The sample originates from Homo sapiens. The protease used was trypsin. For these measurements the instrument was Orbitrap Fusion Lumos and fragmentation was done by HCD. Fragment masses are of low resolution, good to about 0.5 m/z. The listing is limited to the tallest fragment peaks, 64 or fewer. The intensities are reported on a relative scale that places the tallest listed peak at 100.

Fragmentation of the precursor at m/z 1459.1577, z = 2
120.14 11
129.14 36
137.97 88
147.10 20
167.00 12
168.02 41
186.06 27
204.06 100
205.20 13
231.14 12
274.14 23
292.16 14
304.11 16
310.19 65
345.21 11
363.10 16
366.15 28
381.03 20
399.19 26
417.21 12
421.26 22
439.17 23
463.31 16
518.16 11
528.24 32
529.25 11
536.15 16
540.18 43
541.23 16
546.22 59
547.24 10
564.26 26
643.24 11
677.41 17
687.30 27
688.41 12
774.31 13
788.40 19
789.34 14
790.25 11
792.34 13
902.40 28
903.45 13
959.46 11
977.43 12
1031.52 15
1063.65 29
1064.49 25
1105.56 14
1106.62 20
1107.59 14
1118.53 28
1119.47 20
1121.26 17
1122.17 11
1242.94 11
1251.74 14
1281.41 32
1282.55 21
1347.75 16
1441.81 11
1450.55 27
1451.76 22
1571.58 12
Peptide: ELSSFIDKGQELCADYSENTFTEYK [0.99]
Calculated mass: 2916.3011 Da
Matched intensity: 51%
From protein: Vitamin D-binding protein (GC, P02774)
Residues: 395-419
Species: Homo sapiens
Residues the ladder does not order: E1-S4, K8-G9, E11-L12, C13-D15, E18-N19
Peak labels:
120.14: immonium F
129.14: y1-H2O+
147.10: y1+
292.16: y2-H2O+
310.19: y2+
399.19: b4-H2O+
417.21: b4+
421.26: y3-H2O+
439.17: y3+
536.15: a5+
540.18: y4+
541.23: y4+ 13C
546.22: b5-H2O+
547.24: b5-H2O+ 13C
564.26: b5+
677.41: b6+
687.30: y5+
688.41: y5+ 13C
774.31: b7-H2O+
788.40: y6+
792.34: b7+
902.40: y7+ or b8-H2O+
959.46: b9-H2O+
977.43: b9+
1031.52: y8+
1063.65: y18++
1105.56: b10+
1118.53: y9+
1119.47: y9+ 13C
1281.41: y10+
1282.55: y10+ 13C
1347.75: b12+